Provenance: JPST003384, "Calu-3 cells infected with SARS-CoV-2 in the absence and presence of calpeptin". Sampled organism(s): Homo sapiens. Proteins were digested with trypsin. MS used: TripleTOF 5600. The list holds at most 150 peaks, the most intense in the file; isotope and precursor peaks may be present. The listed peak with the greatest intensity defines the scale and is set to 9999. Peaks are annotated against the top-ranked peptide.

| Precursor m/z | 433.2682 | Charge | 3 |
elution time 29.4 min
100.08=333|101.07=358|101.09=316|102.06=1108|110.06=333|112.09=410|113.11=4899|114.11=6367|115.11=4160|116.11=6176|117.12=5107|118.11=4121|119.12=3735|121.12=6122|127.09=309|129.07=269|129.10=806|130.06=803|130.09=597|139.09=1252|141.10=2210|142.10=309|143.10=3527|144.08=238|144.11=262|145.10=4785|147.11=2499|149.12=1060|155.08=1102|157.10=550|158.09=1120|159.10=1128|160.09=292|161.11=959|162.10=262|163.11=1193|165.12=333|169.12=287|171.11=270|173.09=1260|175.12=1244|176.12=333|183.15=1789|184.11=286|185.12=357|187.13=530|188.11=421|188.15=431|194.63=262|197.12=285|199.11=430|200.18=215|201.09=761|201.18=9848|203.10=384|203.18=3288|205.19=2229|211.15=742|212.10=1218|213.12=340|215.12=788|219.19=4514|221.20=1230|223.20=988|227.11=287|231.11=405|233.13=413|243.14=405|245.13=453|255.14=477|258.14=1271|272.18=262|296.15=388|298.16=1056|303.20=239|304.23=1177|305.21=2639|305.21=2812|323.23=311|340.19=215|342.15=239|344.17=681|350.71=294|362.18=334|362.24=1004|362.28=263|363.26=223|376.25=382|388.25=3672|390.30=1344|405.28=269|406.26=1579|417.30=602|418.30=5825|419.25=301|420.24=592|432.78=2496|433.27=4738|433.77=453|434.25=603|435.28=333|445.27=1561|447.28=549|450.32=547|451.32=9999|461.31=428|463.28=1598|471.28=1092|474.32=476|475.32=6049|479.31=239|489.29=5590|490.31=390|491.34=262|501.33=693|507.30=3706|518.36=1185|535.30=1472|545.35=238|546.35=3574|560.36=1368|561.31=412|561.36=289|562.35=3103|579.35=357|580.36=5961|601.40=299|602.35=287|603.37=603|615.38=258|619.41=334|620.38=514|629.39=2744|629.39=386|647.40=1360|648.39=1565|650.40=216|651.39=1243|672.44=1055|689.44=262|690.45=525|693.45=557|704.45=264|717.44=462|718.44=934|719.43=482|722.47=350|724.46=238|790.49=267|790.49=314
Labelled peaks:
102.06	immonium E
113.11	tag reporter
114.11	tag reporter
115.11	tag reporter
116.11	tag reporter
117.12	tag reporter
118.11	tag reporter
119.12	tag reporter
121.12	tag reporter
305.21	intact tag
390.30	a1
418.30	b1
451.32	y1
475.32	b2
518.36	a3
546.35	b3
562.35	y2-H2O
580.36	y2
619.41	a4
629.39	b4-H2O
647.40	b4
651.39	y3
690.45	a5
718.44	b5
Top candidate: (itraq8)-LGATAEK(itraq8)
Conf.: 99%
Chemical formula: C43[13C]14H100N14[15N]2O17
Calculated mass: 1296.7863 Da
Mass error: -2.7 ppm
Matched intensity: 42%
Source protein: Vinculin (VCL, P18206)
Precursor neutral mass: 1296.783 Da